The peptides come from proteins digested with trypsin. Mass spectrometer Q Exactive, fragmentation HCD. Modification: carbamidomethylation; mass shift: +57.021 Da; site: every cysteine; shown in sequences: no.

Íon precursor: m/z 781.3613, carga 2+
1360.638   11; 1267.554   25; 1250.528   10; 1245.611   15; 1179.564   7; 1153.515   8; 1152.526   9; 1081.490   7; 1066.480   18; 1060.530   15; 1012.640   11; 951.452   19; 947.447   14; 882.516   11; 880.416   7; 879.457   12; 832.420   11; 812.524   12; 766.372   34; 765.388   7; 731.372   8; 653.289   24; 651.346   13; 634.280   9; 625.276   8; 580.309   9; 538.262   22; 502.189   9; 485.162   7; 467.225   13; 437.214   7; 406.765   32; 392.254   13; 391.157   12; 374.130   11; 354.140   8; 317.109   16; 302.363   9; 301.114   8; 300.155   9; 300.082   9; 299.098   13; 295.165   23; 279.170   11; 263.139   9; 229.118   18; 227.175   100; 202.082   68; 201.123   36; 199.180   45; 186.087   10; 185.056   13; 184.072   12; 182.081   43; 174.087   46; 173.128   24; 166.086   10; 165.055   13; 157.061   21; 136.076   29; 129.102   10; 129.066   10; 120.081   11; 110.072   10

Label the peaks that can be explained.
110.072 is immonium H | 136.076 is immonium Y | 174.087 is a2 | 182.081 is y1 | 184.072 is b2-H2O | 185.056 is b2-NH3 | 186.087 is internal GQ | 201.123 is internal LD-CO | 202.082 is b2 | 229.118 is internal LD | 295.165 is y2 | 299.098 is b3-H2O | 300.082 is b3-NH3 | 300.155 is internal LAD | 301.114 is internal DGQ | 317.109 is b3 | 354.140 is internal DTH | 374.130 is b4 | 437.214 is internal HLAD | 467.225 is internal LDTH | 485.162 is b5-NH3 | 502.189 is b5 | 625.276 is b12-H2O^2+ | 634.280 is b12^2+ | 731.372 is y6 | 832.420 is y7 | 947.447 is y8 | 1060.530 is y9 | 1081.490 is b10 | 1152.526 is b11 | 1245.611 is y11 | 1250.528 is b12-NH3 | 1267.554 is b12 | 1360.638 is y12

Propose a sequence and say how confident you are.
NSDGQLDTHLADLY
Confidence: very high